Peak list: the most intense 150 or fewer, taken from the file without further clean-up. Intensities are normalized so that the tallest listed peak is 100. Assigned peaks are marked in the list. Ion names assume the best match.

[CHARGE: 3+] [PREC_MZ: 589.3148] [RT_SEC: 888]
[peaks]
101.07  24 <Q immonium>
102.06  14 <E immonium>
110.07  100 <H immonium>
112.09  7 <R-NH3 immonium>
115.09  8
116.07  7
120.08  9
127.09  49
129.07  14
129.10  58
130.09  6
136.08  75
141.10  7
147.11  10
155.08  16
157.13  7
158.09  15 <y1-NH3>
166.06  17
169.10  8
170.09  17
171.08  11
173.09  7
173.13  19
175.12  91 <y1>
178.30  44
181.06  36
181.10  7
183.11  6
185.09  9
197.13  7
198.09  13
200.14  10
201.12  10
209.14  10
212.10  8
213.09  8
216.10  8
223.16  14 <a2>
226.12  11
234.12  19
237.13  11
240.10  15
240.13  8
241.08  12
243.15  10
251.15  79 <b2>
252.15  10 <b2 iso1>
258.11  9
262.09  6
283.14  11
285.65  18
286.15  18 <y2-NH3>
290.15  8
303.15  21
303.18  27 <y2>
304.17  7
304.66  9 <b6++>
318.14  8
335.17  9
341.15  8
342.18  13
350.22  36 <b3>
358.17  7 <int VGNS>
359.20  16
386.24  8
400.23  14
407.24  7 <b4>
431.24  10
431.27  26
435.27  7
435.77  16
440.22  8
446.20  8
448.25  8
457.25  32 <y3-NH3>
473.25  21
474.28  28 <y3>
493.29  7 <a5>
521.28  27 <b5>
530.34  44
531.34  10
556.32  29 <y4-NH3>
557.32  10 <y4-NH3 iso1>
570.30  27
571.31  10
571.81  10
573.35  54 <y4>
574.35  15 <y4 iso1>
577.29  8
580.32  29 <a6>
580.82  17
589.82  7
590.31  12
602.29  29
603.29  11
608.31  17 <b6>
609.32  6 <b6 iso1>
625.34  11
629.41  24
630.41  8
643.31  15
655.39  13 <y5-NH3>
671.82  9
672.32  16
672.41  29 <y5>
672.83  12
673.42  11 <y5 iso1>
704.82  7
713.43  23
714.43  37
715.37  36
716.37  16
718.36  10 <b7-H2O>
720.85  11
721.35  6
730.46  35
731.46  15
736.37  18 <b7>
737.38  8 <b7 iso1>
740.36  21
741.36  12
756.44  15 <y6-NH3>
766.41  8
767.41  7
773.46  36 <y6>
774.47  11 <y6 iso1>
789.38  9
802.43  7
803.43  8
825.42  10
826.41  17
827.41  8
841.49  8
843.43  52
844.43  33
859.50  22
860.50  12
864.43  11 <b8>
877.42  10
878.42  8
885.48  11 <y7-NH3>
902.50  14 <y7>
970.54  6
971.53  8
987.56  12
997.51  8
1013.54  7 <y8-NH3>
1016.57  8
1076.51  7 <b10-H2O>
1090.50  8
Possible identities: {"LHVGNSQQETVVK(+43.01)QR": "90%"}
Modifications: carbamylation on K13; Calculated monoisotopic mass: 1764.9231 Da; Explained intensity: 36%; Cleavages seen: 13 of 14; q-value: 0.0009; From protein: Uncharacterized protein (O3P69_012187, A0AAW0TEE9); Protein positions: 572-586

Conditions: Sample species: Scylla paramamosain. The peptides come from proteins digested with trypsin. The fragmentation method was HCD, and the measurements were made on Orbitrap Fusion Lumos.